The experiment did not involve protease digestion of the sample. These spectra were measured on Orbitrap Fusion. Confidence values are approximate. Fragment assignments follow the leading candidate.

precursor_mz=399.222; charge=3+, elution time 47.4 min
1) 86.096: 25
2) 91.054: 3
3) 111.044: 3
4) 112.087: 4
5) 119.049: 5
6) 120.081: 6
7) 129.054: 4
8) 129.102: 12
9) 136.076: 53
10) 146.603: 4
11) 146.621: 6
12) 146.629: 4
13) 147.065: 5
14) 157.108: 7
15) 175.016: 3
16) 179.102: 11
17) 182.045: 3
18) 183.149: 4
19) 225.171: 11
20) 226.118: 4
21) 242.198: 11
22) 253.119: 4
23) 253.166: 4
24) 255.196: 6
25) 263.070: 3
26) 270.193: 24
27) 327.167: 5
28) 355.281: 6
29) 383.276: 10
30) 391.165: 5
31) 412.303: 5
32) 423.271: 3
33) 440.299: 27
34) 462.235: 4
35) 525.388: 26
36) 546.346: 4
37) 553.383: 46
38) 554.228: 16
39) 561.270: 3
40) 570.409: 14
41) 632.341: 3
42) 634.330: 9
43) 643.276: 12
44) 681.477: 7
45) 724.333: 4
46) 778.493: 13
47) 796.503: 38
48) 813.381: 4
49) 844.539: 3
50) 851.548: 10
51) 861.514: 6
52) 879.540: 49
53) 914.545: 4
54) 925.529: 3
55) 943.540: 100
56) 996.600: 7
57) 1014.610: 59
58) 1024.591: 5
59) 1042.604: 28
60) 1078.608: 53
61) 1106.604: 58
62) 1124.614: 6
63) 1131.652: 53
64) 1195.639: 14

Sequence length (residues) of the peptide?
10 residues long.

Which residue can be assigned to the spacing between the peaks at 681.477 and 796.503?
Observed difference: 115.026. Matching residue: aspartate (D). Residue mass: 115.027.

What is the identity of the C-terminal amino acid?
A = alanine.

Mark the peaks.
* 86.096 = imm. L/I
* 112.087 = imm. R-17
* 136.076 = imm. Y
* 242.198 = a2
* 253.119 = y2
* 253.166 = b2-17
* 263.070 = int DM[Oxidation]
* 270.193 = b2
* 355.281 = a3
* 383.276 = b3
* 391.165 = int KDM[Oxidation]
* 412.303 = a4
* 423.271 = b4-17
* 440.299 = b4
* 525.388 = a5
* 553.383 = b5
* 554.228 = int KDM[Oxidation]Y
* 643.276 = y5
* 681.477 = b6
* 778.493 = b7-18
* 796.503 = b7
* 813.381 = y7
* 879.540 = b8-64
* 925.529 = b8-18
* 943.540 = b8
* 1042.604 = b9-64
* 1078.608 = a9
* 1106.604 = b9

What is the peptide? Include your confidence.
RLIGIKDM[Oxidation]YA, confident, 99%

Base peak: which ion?
For m/z 943.540, the assignment is b8: the first 8 residues (RLIGIKDM), charge 1+.